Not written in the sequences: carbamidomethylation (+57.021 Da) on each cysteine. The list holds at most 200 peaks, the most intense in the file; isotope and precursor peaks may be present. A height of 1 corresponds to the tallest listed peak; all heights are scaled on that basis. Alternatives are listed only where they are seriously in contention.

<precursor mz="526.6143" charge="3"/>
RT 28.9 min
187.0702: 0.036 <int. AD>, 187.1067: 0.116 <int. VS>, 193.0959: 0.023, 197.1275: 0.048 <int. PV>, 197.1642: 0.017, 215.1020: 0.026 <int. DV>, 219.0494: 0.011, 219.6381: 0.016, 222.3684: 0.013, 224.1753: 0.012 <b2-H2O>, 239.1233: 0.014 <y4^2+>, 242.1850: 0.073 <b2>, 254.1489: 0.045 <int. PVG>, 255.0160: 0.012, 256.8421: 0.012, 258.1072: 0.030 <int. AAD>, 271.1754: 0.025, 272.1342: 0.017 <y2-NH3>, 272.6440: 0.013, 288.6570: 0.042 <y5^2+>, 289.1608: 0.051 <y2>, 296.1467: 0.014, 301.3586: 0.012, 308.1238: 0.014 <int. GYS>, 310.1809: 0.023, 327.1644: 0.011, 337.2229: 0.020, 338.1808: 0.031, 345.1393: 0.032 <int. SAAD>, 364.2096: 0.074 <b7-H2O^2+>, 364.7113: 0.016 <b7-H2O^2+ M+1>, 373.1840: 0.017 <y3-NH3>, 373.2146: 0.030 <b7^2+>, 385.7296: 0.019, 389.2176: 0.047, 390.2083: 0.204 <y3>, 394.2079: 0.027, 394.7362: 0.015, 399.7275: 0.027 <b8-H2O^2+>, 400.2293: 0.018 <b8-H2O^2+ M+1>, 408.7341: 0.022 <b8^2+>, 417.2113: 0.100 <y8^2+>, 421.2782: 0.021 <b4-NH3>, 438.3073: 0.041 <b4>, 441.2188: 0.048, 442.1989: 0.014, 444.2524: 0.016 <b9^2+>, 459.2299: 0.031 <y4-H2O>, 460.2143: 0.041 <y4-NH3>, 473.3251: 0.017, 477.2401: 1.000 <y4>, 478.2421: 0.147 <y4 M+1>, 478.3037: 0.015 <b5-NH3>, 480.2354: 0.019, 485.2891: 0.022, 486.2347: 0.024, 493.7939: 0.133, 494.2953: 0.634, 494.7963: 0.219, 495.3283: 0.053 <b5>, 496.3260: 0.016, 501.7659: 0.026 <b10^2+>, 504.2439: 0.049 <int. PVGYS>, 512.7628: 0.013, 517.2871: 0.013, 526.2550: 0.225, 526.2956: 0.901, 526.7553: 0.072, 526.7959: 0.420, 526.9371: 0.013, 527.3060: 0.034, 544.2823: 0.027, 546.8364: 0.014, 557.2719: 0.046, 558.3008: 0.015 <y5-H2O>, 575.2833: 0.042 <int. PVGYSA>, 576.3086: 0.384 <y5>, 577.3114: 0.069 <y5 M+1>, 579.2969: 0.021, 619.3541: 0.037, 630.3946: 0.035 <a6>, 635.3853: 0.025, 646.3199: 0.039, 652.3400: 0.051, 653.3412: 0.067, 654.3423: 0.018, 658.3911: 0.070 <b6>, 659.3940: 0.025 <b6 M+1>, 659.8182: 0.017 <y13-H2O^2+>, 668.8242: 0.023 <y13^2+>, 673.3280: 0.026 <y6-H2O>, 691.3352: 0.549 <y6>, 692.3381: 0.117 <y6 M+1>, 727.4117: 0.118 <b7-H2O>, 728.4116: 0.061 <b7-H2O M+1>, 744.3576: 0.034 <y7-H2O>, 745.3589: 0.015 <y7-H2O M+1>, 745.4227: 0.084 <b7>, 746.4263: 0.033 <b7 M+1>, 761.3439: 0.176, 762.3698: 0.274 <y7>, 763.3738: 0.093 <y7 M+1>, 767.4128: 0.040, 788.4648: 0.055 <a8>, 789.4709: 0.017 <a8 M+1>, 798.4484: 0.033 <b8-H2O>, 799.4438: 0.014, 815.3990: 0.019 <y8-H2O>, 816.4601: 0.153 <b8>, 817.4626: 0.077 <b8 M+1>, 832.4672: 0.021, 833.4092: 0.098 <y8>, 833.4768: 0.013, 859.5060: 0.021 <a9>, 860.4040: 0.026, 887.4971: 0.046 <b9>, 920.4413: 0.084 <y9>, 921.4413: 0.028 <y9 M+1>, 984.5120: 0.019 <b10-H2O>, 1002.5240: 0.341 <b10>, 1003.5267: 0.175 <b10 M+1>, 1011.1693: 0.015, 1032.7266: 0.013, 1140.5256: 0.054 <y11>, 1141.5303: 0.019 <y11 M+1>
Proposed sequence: KIPVGYSAADVSTNR
P(correct): 99%
Mods: none
Monoisotopic mass: 1576.8209 Da
Precursor error: +0.1 ppm
Matched intensity: 60%
Bonds covered: 11 of 14
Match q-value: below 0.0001
Source protein: 1,3-beta-glucanosyltransferase (CTHT_0035460, G0S6S8)
Location: 196-210
Measured neutral mass: 1576.821 Da
Order taken from the database: K1-I2, P3-V4, N14-R15

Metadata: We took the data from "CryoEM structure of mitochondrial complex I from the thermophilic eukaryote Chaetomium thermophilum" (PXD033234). The sample under study is from Thermochaetoides thermophila. Experimental condition: material: purified mitochondrial complex I. Protein cleavage by trypsin. Fragment spectra were generated by HCD and measured on Orbitrap Fusion Lumos.